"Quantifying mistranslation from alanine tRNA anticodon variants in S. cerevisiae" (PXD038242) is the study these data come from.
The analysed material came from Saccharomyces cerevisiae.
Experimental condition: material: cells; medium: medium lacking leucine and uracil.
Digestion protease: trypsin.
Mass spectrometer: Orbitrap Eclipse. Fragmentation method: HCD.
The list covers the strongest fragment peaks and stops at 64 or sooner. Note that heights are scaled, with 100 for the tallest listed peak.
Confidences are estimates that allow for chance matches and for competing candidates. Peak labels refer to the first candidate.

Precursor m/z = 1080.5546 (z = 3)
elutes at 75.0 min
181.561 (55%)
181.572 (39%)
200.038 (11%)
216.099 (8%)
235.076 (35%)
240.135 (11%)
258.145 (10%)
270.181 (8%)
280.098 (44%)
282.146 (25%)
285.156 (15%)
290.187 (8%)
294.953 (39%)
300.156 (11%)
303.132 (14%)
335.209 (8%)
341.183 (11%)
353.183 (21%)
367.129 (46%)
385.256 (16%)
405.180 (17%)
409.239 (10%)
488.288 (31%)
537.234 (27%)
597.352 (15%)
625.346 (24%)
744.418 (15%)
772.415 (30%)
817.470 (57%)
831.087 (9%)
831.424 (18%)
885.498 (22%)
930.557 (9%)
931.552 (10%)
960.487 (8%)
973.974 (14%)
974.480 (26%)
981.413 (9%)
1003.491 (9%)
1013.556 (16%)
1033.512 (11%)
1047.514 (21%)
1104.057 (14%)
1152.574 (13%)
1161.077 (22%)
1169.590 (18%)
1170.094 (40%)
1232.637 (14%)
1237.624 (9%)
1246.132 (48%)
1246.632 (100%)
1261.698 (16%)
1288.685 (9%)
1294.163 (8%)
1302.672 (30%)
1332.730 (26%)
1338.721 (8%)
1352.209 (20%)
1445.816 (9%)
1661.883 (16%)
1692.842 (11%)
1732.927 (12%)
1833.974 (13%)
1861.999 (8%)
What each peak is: 385.256 [y3 +PIR] | 817.470 [y7] | 409.239 [y7^2+] | 930.557 [y8 +L] | 1261.698 [y11 +TTE] | 1332.730 [y12 +A] | 1445.816 [y13 +I] | 1661.883 [y15 +SE] | 1732.927 [y16 +A] | 1833.974 [y17 +T] | 300.156 [b2 +EK[Acetyl]] | 282.146 [b2-18] | 353.183 [b3-18] | 931.552 [y8 isotope]
First choice: EK[Acetyl]ATNSSLEAYK[Acetyl]TASEIATTELPPTHPIR
How sure: long shot
Also possible: -